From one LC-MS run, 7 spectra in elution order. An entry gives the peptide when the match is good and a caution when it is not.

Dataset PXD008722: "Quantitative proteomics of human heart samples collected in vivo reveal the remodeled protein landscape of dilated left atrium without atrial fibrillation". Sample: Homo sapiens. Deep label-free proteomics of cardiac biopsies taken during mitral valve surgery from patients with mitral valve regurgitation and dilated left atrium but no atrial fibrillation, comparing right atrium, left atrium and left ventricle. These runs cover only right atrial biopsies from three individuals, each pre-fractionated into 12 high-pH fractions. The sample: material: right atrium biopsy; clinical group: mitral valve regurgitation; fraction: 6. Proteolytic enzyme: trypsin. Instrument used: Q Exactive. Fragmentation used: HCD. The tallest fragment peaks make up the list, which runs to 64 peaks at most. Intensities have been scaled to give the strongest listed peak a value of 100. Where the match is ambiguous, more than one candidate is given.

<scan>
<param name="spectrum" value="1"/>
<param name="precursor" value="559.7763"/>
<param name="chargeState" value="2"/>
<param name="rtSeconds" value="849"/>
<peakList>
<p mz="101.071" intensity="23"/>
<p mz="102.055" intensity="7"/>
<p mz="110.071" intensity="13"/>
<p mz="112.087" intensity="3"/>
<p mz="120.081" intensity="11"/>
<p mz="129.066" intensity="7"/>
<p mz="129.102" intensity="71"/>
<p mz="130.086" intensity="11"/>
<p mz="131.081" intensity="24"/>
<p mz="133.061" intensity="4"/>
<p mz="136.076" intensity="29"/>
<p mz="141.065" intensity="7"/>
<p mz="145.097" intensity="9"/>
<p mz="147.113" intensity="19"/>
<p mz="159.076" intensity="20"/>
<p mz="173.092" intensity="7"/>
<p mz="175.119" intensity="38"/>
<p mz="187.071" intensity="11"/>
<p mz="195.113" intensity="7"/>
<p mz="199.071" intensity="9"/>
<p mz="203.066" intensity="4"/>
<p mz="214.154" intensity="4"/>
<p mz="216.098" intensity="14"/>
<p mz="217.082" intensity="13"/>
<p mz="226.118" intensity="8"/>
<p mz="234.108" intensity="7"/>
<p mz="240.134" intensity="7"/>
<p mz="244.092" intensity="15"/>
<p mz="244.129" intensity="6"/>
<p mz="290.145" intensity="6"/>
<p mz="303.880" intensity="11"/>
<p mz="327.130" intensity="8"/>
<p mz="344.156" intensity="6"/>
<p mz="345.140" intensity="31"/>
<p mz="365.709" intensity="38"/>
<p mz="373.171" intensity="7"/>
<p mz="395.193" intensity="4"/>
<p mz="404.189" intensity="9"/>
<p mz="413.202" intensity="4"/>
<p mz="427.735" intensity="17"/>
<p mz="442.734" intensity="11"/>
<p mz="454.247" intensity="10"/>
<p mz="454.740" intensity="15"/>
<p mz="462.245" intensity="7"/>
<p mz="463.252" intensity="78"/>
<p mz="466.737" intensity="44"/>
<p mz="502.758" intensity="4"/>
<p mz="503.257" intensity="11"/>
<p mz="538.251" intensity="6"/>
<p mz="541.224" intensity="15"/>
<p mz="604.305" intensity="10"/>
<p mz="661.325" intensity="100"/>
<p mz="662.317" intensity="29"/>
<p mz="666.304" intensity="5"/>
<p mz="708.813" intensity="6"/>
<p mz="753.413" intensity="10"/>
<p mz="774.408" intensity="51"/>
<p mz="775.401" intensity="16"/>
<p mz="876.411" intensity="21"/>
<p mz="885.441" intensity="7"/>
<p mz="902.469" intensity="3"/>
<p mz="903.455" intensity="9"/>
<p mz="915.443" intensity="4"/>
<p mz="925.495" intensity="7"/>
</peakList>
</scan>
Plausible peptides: {"TN[Deamidated]QIGTVNDR": 0.80, "TNQ[Deamidated]IGTVNDR": 0.20}
From protein: IST1 homolog (IST1, P53990)
Observed mass: 1117.538 Da
Assignments (best match): 101.071: imm(Q) | 112.087: imm(R-NH3) | 175.119: y1 | 199.071: b2-H2O | 217.082: b2 | 290.145: y2 | 327.130: b3-H2O | 345.140: b3 | 404.189: y3 | 442.734: y8-H2O²⁺ | 503.257: y4 | 604.305: y5 | 661.325: y6 | 774.408: y7 | 885.441: y8-NH3 | 902.469: y8

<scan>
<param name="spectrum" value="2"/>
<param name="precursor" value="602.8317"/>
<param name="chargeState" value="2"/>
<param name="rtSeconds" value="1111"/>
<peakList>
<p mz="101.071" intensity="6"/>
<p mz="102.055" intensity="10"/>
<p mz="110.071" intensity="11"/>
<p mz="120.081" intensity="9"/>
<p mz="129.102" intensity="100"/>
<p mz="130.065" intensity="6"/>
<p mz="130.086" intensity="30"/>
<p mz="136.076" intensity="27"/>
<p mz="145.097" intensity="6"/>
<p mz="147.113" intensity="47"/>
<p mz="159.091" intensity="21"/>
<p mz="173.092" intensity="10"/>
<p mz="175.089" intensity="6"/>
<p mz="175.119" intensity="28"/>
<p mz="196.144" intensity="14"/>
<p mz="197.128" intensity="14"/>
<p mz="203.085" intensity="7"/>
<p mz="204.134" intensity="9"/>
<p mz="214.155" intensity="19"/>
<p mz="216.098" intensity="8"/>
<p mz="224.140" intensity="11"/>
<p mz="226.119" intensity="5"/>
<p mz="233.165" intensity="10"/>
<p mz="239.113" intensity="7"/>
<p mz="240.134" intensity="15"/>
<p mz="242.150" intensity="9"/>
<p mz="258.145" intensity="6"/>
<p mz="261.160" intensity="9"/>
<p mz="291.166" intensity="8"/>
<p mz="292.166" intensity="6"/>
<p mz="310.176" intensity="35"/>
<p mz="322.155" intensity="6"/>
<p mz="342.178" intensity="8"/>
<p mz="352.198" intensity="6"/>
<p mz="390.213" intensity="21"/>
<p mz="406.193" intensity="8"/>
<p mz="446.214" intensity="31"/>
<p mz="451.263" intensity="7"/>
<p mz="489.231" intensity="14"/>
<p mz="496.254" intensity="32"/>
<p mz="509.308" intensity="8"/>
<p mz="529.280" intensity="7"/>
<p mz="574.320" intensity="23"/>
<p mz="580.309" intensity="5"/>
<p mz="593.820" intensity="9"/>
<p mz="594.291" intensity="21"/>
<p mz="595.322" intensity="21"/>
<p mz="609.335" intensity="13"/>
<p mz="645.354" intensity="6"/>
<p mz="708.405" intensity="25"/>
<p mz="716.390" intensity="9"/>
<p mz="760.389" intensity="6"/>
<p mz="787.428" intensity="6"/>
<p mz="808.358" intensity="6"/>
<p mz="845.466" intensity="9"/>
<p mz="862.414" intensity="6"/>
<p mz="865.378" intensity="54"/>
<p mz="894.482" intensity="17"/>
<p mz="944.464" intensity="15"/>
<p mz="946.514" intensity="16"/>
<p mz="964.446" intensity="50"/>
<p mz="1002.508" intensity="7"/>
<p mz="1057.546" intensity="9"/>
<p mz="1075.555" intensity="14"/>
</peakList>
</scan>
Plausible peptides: {"KETHIVWYK at M+1": 0.99}
Modified residues: none
From protein: Myomesin-1 (MYOM1, P52179)
Observed mass: 1203.649 Da (M+1 peak)
Assignments: 102.055: imm(E) | 110.071: imm(H) | 129.102: y1-H2O | 130.086: y1-NH3 | 136.076: imm(Y) | 147.113: y1 | 159.091: imm(W) | 240.134: b2-H2O | 258.145: b2 | 292.166: y2-H2O | 310.176: y2 | 352.198: int(THI) | 451.263: int(THIV) | 496.254: b4 | 529.280: b8²⁺ | 593.820: precursor-NH3²⁺ | 595.322: y4 | 609.335: b5 | 708.405: b6 | 845.466: y6 | 894.482: b7 | 946.514: y7 | 1057.546: b8 | 1075.555: y8

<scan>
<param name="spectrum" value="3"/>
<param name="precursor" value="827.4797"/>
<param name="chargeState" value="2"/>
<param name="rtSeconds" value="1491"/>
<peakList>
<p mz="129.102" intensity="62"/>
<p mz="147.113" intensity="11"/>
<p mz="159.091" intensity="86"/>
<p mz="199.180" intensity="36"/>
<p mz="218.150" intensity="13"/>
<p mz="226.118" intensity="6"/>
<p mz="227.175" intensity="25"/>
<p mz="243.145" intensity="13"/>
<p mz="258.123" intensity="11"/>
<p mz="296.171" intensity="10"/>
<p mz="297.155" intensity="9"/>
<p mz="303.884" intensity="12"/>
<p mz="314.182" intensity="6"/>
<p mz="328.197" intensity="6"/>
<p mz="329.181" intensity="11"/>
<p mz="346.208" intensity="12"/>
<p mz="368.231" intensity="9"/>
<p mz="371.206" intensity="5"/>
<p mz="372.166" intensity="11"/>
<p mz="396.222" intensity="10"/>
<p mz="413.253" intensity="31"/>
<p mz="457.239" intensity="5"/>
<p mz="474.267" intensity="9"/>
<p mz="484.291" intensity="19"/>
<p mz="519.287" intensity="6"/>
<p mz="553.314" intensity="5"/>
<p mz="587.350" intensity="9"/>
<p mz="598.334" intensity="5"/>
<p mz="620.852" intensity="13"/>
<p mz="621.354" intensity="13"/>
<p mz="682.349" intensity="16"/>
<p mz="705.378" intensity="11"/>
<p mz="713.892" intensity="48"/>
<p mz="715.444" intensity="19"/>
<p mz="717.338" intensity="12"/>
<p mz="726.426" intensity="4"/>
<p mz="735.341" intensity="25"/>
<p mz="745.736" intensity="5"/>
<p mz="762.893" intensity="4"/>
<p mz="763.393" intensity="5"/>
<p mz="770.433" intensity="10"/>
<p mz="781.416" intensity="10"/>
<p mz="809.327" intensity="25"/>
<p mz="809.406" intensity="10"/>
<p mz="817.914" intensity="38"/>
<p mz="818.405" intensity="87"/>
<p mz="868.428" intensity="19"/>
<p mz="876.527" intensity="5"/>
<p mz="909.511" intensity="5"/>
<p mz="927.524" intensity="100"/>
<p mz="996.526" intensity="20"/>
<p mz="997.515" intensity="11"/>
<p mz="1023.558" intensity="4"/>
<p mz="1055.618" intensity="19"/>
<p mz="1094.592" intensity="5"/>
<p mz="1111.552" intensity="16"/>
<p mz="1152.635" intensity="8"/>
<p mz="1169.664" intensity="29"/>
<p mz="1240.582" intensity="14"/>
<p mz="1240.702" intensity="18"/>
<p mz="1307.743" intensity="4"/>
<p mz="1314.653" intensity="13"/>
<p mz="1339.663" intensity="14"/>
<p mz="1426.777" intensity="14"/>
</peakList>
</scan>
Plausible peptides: {"LLWANKPDKLQQAK at M+1": 0.99}
Modified residues: none
From protein: Sorting nexin-1 (SNX1, Q13596)
Observed mass: 1652.945 Da (M+1 peak)
Assignments: 129.102: y1-H2O | 147.113: y1 | 159.091: imm(W) | 199.180: a2 | 218.150: y2 | 227.175: b2 | 243.145: int(NK) | 258.123: int(WA) | 314.182: int(ANK) | 328.197: y3-H2O | 329.181: y3-NH3 | 346.208: y3 | 371.206: int(LWA) | 372.166: int(WAN) | 413.253: b3 | 457.239: y4-NH3 | 474.267: y4 | 484.291: b4 | 587.350: y5 | 598.334: b5 | 620.852: y11²⁺ | 621.354: y11²⁺ 13C | 705.378: y12-NH3²⁺ | 713.892: y12²⁺ | 715.444: y6 | 726.426: b6 | 770.433: y13²⁺ | 909.511: y8-H2O | 927.524: y8 | 1055.618: y9 | 1152.635: y10-NH3 | 1169.664: y10 | 1240.702: y11 | 1307.743: b11 | 1426.777: y12

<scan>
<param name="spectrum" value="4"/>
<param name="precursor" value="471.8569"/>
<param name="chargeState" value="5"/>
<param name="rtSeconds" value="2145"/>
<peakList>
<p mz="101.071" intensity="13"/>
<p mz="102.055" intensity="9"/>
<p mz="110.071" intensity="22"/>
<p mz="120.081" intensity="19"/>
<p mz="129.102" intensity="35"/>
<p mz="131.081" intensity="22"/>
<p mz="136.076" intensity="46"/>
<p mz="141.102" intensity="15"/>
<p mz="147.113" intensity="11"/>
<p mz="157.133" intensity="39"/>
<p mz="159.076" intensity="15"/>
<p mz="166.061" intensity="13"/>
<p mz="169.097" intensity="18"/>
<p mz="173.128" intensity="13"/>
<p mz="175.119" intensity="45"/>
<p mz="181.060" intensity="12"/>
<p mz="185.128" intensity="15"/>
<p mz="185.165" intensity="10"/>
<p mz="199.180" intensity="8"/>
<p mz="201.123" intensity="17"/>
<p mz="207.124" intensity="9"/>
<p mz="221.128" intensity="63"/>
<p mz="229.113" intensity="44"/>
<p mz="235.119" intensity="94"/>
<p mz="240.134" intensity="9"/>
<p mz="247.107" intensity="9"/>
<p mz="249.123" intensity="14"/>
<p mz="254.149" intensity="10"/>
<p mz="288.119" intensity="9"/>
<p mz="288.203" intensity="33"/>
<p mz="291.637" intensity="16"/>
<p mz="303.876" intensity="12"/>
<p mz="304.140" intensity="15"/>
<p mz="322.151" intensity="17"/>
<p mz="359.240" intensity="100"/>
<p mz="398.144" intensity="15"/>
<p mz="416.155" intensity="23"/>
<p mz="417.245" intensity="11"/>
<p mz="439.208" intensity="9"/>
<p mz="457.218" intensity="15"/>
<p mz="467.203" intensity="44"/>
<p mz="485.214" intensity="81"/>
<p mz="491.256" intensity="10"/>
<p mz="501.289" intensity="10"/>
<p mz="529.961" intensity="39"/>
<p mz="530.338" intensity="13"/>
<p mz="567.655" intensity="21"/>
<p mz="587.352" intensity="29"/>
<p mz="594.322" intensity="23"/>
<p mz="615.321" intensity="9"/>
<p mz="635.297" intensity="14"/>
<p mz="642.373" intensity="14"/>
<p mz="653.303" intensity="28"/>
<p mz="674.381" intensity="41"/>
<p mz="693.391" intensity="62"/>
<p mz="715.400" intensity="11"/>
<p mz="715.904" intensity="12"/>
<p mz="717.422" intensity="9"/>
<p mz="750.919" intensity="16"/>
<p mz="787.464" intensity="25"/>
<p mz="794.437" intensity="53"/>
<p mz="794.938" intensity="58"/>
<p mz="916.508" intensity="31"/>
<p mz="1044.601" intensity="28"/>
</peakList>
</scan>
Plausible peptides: {"PHSYPALSAEQKKELSDIALR at M+2": 0.99}
Modified residues: none
From protein: Fructose-bisphosphate aldolase C (ALDOC, P09972)
Observed mass: 2354.248 Da (M+2 peak)
Assignments: 101.071: imm(Q) | 102.055: imm(E) | 110.071: imm(H) | 131.081: int(SA-CO) | 136.076: imm(Y) | 141.102: int(PA-CO) | 157.133: int(AL-CO) | 159.076: int(SA) | 169.097: int(PA) | 173.128: int(LS-CO) | 175.119: y1 | 185.128: int(AL) | 201.123: int(LS) | 207.124: a2 | 235.119: b2 | 288.119: int(SAE) | 288.203: y2 | 291.637: b5²⁺ | 304.140: b3-H2O | 322.151: b3 | 359.240: y3 | 457.218: a4 | 467.203: b4-H2O | 485.214: b4 | 529.961: y14³⁺ | 567.655: y15³⁺ | 587.352: y5 | 635.297: b6-H2O | 642.373: y11-NH3²⁺ | 653.303: b6 | 674.381: y6 | 715.400: y12²⁺ | 715.904: y12²⁺ 13C | 750.919: y13²⁺ | 787.464: y7 | 794.437: y14²⁺ | 794.938: y14²⁺ 13C | 916.508: y8 | 1044.601: y9

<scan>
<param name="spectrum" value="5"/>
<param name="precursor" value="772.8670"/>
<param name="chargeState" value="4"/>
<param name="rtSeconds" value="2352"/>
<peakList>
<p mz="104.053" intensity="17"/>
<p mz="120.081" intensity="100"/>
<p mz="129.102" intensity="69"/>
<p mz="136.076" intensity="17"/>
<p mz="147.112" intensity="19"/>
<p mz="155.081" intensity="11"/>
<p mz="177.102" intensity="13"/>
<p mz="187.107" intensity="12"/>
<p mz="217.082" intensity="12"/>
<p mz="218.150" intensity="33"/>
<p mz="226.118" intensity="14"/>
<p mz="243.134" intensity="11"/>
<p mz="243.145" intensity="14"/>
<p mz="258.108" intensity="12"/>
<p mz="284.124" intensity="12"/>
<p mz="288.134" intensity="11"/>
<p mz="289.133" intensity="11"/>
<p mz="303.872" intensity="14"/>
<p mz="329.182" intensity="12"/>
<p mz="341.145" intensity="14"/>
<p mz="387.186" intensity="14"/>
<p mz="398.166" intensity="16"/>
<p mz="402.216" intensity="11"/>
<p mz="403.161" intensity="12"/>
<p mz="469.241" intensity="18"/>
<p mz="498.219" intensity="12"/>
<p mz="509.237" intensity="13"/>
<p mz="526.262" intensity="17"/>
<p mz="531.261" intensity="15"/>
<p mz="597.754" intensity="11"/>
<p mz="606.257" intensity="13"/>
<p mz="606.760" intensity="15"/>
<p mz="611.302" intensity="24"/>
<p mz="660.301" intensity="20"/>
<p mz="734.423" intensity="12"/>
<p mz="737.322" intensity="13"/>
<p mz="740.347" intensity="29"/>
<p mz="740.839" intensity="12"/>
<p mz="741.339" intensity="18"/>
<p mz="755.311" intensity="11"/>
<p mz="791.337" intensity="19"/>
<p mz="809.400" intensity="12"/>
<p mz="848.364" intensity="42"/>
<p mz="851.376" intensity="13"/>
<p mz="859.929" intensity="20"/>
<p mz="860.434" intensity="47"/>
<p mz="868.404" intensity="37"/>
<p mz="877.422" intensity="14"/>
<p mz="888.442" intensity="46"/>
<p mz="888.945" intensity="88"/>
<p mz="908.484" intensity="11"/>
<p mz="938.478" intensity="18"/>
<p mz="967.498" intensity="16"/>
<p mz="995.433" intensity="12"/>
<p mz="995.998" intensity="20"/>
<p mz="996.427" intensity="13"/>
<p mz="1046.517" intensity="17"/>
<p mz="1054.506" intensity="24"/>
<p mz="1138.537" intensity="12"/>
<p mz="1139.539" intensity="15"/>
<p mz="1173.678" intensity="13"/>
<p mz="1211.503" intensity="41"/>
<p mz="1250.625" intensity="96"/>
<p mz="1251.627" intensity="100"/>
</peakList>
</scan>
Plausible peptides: {"C[Carbamidomethyl]KLEEMGFTDVGPEN[Deamidated]KPVSVQETYEAK at M+2": 0.85, "another sequence or form": 0.15}
Modified residues: carbamidomethylation on C1 and deamidation on N15
From protein: Septin-10 (SEPTIN10, Q9P0V9)
Observed mass: 3087.439 Da (M+2 peak)
Assignments: 104.053: imm(M) | 120.081: imm(F) | 129.102: y1-H2O | 136.076: imm(Y) | 147.112: y1 | 155.081: int(GP) | 187.107: int(VS) | 217.082: int(TD) | 218.150: y2 | 243.134: int(LE) | 258.108: int(QE) | 284.124: int(GPE) | 289.133: b2 | 329.182: y3-H2O | 402.216: b3 | 498.219: b8²⁺ | 531.261: b4 | 606.257: b10²⁺ | 606.760: b10²⁺ 13C | 611.302: y5 | 660.301: b5 | 740.347: y6 | 791.337: b6 | 848.364: b7 | 851.376: y7-NH3 | 860.434: y15²⁺ | 868.404: y7 | 888.945: y16²⁺ | 938.478: y17²⁺ | 995.433: b8 | 1046.517: y19²⁺ | 1054.506: y9 | 1139.539: y21-H2O²⁺ | 1211.503: b10 | 1250.625: y11 | 1251.627: y11 13C

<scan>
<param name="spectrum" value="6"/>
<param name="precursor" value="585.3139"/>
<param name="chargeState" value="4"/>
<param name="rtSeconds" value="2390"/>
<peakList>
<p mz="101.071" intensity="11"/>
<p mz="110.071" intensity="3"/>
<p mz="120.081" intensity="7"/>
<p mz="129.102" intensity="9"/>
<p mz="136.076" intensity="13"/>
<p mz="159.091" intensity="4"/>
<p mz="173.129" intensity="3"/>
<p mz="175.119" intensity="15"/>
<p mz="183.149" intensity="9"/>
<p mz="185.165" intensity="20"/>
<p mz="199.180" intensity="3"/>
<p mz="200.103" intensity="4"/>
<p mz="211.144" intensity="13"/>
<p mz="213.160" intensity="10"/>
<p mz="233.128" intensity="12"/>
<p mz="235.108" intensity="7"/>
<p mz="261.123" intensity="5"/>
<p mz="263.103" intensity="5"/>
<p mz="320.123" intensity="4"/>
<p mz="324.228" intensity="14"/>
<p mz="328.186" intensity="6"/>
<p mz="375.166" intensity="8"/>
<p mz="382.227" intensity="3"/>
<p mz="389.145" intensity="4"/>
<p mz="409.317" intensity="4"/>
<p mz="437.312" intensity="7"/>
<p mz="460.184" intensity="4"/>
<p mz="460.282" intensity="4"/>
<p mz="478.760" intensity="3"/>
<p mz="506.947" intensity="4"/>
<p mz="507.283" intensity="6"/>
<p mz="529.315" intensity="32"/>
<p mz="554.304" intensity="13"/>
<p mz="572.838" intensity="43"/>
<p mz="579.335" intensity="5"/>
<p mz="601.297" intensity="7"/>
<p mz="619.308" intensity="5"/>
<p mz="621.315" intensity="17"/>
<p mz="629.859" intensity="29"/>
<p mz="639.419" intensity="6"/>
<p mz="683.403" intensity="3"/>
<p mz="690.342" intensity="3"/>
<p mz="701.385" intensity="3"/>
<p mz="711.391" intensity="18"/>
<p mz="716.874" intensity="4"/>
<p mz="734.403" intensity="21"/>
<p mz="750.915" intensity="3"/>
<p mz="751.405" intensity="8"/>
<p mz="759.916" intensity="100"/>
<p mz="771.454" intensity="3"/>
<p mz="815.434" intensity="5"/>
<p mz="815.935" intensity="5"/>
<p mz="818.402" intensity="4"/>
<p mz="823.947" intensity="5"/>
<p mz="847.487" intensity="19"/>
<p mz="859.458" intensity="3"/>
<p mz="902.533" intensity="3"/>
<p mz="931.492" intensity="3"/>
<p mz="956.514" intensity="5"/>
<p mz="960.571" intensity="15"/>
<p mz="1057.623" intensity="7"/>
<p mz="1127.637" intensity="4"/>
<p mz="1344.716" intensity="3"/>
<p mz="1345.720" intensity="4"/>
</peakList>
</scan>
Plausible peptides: {"IVDFGSAQPYNPQALRPLGHR at M+2": 0.99}
Modified residues: none
From protein: Striated muscle preferentially expressed protein kinase (SPEG, Q15772)
Observed mass: 2337.226 Da (M+2 peak)
Assignments: 101.071: imm(Q) | 110.071: imm(H) | 120.081: imm(F) | 136.076: imm(Y) | 175.119: y1 | 183.149: int(PL-CO) | 185.165: a2 | 200.103: int(AQ) | 211.144: int(PL) | 213.160: b2 | 233.128: y4-NH3²⁺ | 235.108: int(DF-CO) | 261.123: int(PY) | 263.103: int(DF) | 320.123: int(DFG) | 328.186: b3 | 375.166: int(PYN) | 382.227: y10³⁺ | 460.282: y8²⁺ | 506.947: y13³⁺ | 507.283: y13³⁺ 13C | 572.838: y10²⁺ | 579.335: y5 | 601.297: b6-H2O | 619.308: b6 | 629.859: y11²⁺ | 690.342: b7 | 711.391: y12²⁺ | 751.405: y13-NH3²⁺ | 759.916: y13²⁺ | 815.434: y14-NH3²⁺ | 815.935: y14-NH3²⁺ 13C | 818.402: b8 | 823.947: y14²⁺ | 859.458: y15²⁺ | 902.533: y8-NH3 | 931.492: y17²⁺ | 1127.637: y10-NH3

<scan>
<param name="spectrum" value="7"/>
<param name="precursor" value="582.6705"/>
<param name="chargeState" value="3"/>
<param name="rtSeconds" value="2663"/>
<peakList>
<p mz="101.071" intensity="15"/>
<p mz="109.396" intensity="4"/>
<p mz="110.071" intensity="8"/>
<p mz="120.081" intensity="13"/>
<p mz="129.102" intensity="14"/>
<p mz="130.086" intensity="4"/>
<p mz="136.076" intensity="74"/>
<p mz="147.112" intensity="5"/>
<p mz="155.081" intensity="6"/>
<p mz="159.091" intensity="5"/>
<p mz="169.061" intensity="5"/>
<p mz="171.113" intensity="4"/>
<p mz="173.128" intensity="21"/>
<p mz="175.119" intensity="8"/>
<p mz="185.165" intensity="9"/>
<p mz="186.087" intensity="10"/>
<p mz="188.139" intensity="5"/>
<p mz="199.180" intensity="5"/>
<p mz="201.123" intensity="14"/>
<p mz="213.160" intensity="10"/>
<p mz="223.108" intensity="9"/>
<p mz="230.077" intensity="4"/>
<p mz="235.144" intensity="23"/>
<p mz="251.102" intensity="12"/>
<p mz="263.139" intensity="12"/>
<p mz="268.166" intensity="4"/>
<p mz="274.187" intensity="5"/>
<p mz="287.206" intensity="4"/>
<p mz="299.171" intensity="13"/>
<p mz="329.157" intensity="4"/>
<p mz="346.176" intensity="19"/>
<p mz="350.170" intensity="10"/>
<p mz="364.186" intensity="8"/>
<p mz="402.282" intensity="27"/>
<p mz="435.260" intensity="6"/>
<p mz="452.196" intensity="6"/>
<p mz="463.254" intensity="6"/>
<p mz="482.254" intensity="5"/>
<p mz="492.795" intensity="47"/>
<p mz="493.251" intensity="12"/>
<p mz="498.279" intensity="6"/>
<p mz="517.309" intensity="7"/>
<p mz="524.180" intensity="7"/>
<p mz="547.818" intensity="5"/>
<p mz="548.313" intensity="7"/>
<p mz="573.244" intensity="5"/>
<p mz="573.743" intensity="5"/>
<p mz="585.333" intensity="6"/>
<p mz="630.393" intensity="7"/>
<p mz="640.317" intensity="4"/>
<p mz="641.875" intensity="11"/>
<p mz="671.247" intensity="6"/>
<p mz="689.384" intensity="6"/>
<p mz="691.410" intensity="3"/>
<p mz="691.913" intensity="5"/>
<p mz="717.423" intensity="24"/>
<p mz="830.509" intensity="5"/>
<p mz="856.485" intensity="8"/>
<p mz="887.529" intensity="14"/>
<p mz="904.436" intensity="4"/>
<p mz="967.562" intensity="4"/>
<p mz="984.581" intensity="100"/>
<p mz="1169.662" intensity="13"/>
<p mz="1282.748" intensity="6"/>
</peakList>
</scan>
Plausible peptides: {"LSYVLGQPGLSLDVRK at M+1": 0.99}
Modified residues: none
From protein: 60 kDa lysophospholipase (ASPG, Q86U10)
Observed mass: 1744.990 Da (M+1 peak)
Assignments: 101.071: imm(Q) | 129.102: y1-H2O | 130.086: y1-NH3 | 136.076: imm(Y) | 147.112: y1 | 155.081: int(PG) | 171.113: int(LG) | 173.128: a2 | 185.165: int(VL-CO) | 186.087: int(GQ) | 201.123: b2 | 213.160: int(VL) | 223.108: int(SY-CO) | 235.144: int(YV-CO) | 251.102: int(SY) | 263.139: int(YV) | 268.166: int(PGL) | 299.171: int(LGQ) | 346.176: b3-H2O | 350.170: int(SYV) | 364.186: b3 | 402.282: y3 | 435.260: y8-H2O²⁺ | 463.254: b4 | 492.795: y9²⁺ | 517.309: y4 | 547.818: y10-H2O²⁺ | 548.313: y10-NH3²⁺ | 585.333: y11²⁺ | 630.393: y5 | 641.875: y12²⁺ | 691.410: y13²⁺ | 691.913: y13²⁺ 13C | 717.423: y6 | 830.509: y7 | 887.529: y8 | 967.562: y9-NH3 | 984.581: y9 | 1169.662: y11 | 1282.748: y12